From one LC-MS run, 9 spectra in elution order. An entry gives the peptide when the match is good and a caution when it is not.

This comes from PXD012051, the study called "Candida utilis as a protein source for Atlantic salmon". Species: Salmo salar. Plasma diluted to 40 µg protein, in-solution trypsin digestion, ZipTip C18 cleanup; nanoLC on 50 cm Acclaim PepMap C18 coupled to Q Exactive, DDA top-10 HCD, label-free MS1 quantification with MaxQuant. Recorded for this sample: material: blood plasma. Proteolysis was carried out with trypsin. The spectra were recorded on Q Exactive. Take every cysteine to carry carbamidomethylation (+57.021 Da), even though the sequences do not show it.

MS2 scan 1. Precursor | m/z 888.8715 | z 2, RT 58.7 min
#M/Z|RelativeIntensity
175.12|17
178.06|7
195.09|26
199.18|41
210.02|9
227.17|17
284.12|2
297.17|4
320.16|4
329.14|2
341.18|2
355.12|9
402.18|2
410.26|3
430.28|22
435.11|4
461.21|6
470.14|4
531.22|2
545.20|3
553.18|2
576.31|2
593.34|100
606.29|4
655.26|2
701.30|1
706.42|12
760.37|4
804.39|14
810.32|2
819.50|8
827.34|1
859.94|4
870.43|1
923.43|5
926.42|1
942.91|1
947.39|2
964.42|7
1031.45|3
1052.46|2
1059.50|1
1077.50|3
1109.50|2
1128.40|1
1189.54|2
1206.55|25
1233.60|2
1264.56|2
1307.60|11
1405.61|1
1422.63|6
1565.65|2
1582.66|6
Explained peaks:
175.12,y1
461.21,y4
760.37,y6
923.43,y7
1109.50,y9
1206.55,y10
1307.60,y11
1422.63,y12
1582.66,y13
195.09,b2
355.12,b3
470.14,b4
1405.61,y12-NH3
553.18,b5-H2O
284.12,PGE internal
Proposed peptide: GHCN(deam)TPGEYWLGNDR
Reliability: confident
Formula: C75H105N23O26S; Source protein: Fibrinogen beta chain (LOC106578170, A0A1S3NAJ7); Measured neutral mass: 1775.728 Da; Residues whose order the peaks leave open: G1-H2, G7-E8, W10-L11, G12-D14

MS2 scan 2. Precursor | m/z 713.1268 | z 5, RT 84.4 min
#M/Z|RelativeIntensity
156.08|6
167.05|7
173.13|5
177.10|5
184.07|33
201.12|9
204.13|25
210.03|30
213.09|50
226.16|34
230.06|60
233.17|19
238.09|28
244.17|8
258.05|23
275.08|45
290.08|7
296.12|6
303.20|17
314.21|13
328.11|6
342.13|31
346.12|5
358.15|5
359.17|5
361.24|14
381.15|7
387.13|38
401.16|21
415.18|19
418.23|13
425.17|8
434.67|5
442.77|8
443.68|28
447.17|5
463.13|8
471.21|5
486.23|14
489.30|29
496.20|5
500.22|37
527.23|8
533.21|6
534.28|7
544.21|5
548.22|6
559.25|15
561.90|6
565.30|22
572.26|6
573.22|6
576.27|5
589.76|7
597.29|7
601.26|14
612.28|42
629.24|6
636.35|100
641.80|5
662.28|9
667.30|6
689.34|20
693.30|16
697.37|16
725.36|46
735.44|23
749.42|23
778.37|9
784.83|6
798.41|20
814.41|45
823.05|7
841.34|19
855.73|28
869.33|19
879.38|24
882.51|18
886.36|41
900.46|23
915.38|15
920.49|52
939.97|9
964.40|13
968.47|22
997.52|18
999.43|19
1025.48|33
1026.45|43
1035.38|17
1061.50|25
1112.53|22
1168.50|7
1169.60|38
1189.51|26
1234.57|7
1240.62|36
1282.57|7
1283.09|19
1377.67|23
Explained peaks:
361.24,y3
489.30,y5
735.44,y7
882.51,y8
997.52,y9
1169.60,y11
1240.62,y12
1377.67,y13
689.34,y13++
1025.48,y19++
275.08,b2
886.36,b7
443.68,b7++
999.43,b8
500.22,b8++
662.28,b17+++
258.05,b2-NH3
869.33,b7-NH3
434.67,b7-H2O++
328.11,DET-H2O internal
342.13,PDE internal
346.12,DET internal
358.15,GHY internal
381.15,AN(deam)GH internal
387.13,PCE internal
612.28,PKPCE internal
629.24,PDETAN(deam) internal
725.36,PKPCEL internal
Proposed peptide: CNPKPCELPDETAN(deam)GHYSIHAGDDFVFGATIK
Reliability: probable
Formula: C155H229N41O52S2; Source protein: Complement factor H (cfhl5, A0ABM3CBB4); Measured neutral mass: 3560.598 Da; Residues whose order the peaks leave open: C1-N2, P3-E7, P9-A13, N14-Y17, S18-I19, G22-D23, V26-F27, G28-A29, T30-K32

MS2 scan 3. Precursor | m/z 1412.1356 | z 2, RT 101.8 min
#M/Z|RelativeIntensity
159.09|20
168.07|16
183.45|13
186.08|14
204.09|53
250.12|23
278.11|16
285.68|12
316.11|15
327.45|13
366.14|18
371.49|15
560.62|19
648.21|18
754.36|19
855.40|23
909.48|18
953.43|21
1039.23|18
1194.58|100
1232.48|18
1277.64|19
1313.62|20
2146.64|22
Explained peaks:
754.36,y6
855.40,y7
1194.58,y10
278.11,b2
250.12,a2
159.09,W immonium
Proposed peptide: NYKPDN(deam)GMTSGDFTVPEITSYGNWK via the M+1 peak
Reliability: possible
Measured neutral mass: 2822.257 Da (M+1 peak)

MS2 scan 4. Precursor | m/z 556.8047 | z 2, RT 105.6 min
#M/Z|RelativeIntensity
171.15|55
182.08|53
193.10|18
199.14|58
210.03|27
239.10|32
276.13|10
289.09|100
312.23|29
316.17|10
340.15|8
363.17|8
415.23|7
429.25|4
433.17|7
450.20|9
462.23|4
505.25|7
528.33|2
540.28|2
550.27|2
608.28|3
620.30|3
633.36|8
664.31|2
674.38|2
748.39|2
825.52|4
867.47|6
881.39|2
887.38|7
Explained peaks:
182.08,y1
239.10,y2
340.15,y3
199.14,b2
312.23,b3
450.20,y4-H2O
171.15,a2
276.13,FQ internal
363.17,SFQ internal
462.23,VSFQ internal
Proposed peptide: VVLVSFQTGY
Reliability: confident
Formula: C53H81N11O15; Measured neutral mass: 1111.595 Da; Residues whose order the peaks leave open: V4-Q7

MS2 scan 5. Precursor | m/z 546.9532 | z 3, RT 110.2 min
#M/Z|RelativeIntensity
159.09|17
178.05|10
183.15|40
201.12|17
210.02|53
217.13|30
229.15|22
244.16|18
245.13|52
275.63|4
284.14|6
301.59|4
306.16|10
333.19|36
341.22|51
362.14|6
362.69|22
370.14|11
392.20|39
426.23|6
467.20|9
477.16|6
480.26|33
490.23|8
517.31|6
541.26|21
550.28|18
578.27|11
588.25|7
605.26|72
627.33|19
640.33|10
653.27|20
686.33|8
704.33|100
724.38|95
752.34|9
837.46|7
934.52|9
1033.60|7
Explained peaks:
333.19,y2
480.26,y3
627.33,y4
724.38,y5
362.69,y5++
837.46,y6
934.52,y7
1033.60,y8
490.23,b4
605.26,b5
704.33,b6
426.23,b4-CH4SO
541.26,b5-CH4SO
640.33,b6-CH4SO
392.20,b7-H2O++
217.13,PF-CO internal
245.13,PF internal
362.14,M(ox)DV internal
477.16,M(ox)DVD internal
578.27,PFFW internal
159.09,W immonium
Proposed peptide: KM(ox)DVDVPLPFFWK via the M+1 peak
Reliability: confident
Formula: C80H116N16O19S; Source protein: Apolipoprotein B-100 (apoba, A0A1S3SQ44); Measured neutral mass: 1637.838 Da (M+1 peak); Residues whose order the peaks leave open: K1-V4, W12-K13

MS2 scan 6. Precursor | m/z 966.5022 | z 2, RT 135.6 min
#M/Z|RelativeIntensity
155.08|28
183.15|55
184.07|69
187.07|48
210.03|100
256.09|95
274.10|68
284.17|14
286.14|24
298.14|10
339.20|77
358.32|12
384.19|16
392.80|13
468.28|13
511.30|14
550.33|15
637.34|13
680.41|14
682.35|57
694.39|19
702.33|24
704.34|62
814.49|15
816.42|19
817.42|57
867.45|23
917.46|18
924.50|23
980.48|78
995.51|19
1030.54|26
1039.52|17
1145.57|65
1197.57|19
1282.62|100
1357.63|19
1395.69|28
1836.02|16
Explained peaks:
816.42,y6
917.46,y7
1030.54,y8
1145.57,y9
1282.62,y10
1395.69,y11
867.45,y14++
Proposed peptide: PTPIQIHDLTYMFLSR
Reliability: probable
Formula: C89H138N22O24S; Measured neutral mass: 1930.990 Da; Residues whose order the peaks leave open: P1-T2, P3-Q5, Y11-R16

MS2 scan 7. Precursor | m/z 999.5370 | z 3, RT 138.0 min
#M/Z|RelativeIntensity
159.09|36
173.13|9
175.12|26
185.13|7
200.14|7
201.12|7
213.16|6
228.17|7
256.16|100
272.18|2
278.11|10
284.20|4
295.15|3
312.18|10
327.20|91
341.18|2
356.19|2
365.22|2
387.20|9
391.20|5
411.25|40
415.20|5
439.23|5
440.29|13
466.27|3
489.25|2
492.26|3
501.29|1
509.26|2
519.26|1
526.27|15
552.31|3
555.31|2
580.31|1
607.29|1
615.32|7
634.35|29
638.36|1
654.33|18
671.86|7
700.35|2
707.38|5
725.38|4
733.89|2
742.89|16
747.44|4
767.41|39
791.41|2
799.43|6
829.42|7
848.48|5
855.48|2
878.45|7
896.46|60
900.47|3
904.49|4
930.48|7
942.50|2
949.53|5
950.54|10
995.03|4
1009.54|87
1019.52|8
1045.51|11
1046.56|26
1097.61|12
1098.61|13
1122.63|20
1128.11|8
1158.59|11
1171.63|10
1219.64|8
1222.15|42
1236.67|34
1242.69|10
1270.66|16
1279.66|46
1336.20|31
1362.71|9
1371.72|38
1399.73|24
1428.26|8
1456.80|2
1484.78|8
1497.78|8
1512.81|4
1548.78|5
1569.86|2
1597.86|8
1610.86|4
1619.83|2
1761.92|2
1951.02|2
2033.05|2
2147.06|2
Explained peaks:
175.12,y1
312.18,y2
411.25,y3
526.27,y4
654.33,y5
767.41,y6
896.46,y7
1009.54,y8
1122.63,y9
1236.67,y10
1399.73,y11
1512.81,y12
256.16,b2
327.20,b3
440.29,b4
555.31,b5
1046.56,b9
1242.69,b11
1484.78,b13
742.89,b13++
1597.86,b14
799.43,b14++
295.15,y2-NH3
878.45,y7-H2O
1219.64,y10-NH3
1362.71,y23-NH3++
725.38,b7-H2O
733.89,b13-H2O++
228.17,a2
1569.86,a14
185.13,IA internal
278.11,YN internal
356.19,NQL internal
391.20,LYN internal
439.23,PVNQ internal
492.26,TSFR internal
519.26,NQLY internal
552.31,PVNQL internal
Proposed peptide: (carb)-VIALDTSFRPVNQLYNIIELQDVHR
Reliability: probable
Formula: C134H214N38O40; Source protein: Alpha-2-macroglobulin (LOC106580921, A0A1S3NRT6); Measured neutral mass: 2995.589 Da; Residues whose order the peaks leave open: V1-I2, T6-R9, P10-V11, N12-Q13

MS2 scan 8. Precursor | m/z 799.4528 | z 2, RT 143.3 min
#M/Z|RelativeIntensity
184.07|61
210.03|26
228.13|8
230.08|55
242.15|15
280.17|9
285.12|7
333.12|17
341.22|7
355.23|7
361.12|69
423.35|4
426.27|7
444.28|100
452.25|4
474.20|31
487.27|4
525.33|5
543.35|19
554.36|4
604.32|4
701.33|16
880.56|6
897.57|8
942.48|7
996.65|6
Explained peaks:
444.28,y4
543.35,y5
897.57,y8
996.65,y9
230.08,b2
361.12,b3
474.20,b4
701.33,b6
426.27,y4-H2O
525.33,y5-H2O
333.12,a3
228.13,QV internal
242.15,LQ internal
341.22,LQV internal
355.23,QLL internal
Proposed peptide: (carb)-DAMLQVQLLVPSIK
Reliability: probable
Formula: C71H124N18O21S; Measured neutral mass: 1596.891 Da; Residues whose order the peaks leave open: D1-A2, Q7-L9, P11-K14

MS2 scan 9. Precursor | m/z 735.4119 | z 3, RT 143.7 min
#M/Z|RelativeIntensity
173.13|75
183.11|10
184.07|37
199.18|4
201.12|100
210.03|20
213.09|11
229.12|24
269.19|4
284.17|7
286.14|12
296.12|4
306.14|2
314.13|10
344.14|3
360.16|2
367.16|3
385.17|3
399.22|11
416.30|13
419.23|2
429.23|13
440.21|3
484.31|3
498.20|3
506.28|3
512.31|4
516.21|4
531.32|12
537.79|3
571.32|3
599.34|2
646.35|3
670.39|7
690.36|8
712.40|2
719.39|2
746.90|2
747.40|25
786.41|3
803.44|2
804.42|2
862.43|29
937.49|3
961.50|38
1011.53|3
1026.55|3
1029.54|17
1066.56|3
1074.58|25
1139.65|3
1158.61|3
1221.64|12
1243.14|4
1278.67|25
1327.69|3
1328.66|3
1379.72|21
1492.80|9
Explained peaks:
416.30,y3
531.32,y4
646.35,y5
747.40,y6
862.43,y7
961.50,y8
1074.58,y9
537.79,y9++
1221.64,y10
1278.67,y11
1379.72,y12
690.36,y12++
1492.80,y13
746.90,y13++
803.44,y14++
201.12,b2
429.23,b4
599.34,b6
937.49,y17-NH3++
183.11,b2-H2O
173.13,a2
229.12,LD internal
286.14,DIG internal
306.14,TGF internal
344.14,DDL internal
399.22,LDIG internal
Proposed peptide: SILDIGLLTGFIVDTDDLKR
Reliability: confident
Formula: C99H166N24O32; Measured neutral mass: 2203.214 Da; Residues whose order the peaks leave open: S1-I2, L3-D4, I5-G6, L18-R20